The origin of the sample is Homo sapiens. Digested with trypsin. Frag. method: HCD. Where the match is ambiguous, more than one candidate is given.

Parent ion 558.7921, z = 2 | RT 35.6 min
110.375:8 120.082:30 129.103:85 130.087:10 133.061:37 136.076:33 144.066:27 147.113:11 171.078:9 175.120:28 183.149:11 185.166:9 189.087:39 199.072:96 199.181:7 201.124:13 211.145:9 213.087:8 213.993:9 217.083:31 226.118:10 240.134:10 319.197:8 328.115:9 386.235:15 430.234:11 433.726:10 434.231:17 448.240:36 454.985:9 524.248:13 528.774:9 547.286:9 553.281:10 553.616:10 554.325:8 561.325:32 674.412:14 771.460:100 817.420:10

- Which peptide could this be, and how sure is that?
  DTEPLIQ[+0.9840]TAK, 99%

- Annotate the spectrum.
  147.11 -> y1 | 319.20 -> y3 | 448.24 -> y4 | 561.33 -> y5 | 674.41 -> y6 | 771.46 -> y7 | 386.24 -> y7^2 | 217.08 -> b2 | 129.10 -> y1-18 | 130.09 -> y1-17 | 201.12 -> y2-17 | 430.23 -> y4-18 | 199.07 -> b2-18 | 328.12 -> b3-18 | 189.09 -> a2 | 183.15 -> internal PL-28 | 211.15 -> internal PL

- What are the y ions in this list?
  y1, y3, y4, y5, y6 and y7.

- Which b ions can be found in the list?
  b2.